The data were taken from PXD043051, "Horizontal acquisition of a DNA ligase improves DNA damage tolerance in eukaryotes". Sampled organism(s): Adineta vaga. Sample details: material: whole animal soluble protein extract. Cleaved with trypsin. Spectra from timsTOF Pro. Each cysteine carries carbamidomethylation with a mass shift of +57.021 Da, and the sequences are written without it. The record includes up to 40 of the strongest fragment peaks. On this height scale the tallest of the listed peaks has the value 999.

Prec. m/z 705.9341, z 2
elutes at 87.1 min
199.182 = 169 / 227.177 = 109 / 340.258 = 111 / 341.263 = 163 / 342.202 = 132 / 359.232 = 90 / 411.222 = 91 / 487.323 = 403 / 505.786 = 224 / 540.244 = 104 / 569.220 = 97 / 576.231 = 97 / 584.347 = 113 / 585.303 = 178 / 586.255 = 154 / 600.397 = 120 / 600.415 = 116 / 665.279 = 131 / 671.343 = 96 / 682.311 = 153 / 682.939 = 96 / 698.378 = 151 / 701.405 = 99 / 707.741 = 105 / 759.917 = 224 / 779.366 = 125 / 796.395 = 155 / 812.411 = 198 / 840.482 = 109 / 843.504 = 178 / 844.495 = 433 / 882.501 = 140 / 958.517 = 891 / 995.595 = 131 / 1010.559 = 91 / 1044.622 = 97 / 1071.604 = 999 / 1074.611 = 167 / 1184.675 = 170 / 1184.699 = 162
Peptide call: LLILDNELNLLK, secure
Formula: C65H115N15O19 | Calculated monoisotopic mass: 1409.8494 Da | Precursor mass error: +3.0 ppm | Intensity explained: 43% | Backbone bonds with an ion: 6 of 11 | Observed mass: 1409.854 Da
Peak annotations:
a(2) 199.182
b(2) 227.177
b(3) 340.258
int ILD 342.202
y(4) 487.323
y(5) 600.415
y(7) 843.504
y(8) 958.517
y(9) 1071.604
y(10) 1184.699